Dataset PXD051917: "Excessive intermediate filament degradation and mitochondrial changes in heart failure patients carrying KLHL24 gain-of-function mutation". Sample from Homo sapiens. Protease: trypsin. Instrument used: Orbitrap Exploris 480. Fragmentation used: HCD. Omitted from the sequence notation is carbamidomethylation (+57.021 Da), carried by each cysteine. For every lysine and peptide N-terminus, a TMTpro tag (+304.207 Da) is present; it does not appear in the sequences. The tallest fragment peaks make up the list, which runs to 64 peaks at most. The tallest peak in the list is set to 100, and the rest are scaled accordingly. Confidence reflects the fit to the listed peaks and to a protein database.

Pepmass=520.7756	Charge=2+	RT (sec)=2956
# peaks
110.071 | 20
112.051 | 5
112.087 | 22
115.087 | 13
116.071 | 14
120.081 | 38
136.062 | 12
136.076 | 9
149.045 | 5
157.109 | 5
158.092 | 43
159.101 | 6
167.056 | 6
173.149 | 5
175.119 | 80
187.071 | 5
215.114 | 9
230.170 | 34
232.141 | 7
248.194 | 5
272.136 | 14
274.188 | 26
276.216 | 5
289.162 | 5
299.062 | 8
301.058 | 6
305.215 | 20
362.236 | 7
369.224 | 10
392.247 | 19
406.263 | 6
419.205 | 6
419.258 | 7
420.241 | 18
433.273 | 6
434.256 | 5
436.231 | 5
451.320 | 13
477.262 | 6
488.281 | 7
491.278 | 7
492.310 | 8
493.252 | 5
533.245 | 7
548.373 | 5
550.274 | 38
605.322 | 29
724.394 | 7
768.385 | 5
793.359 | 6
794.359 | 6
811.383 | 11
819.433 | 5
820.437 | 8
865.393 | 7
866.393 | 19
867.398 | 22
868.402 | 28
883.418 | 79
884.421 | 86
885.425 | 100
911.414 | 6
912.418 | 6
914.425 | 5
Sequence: GEGGFGGR, almost certain
Modifications: only the fixed ones; Monoisotopic mass: 1039.5371 Da; Precursor error: -0.5 ppm; Backbone bonds with an ion: 7 of 7; Source protein: Nucleolin (NCL, P19338); Position in protein: 649-656; Neutral mass: 1039.537 Da; Stretches of unproven order: none
Peak labels: imm R-NH3 = 112.087; imm F = 120.081; y1-H2O = 157.109; y1-NH3 = 158.092; y1 = 175.119; y2-NH3 = 215.114; y2 = 232.141; y3-NH3 = 272.136; y3 = 289.162; whole tag = 305.215; b1 = 362.236; y4-NH3 = 419.205; y4 = 436.231; b2 = 491.278; y5 = 493.252; y6-NH3 = 533.245; y6 = 550.274; b4 = 605.322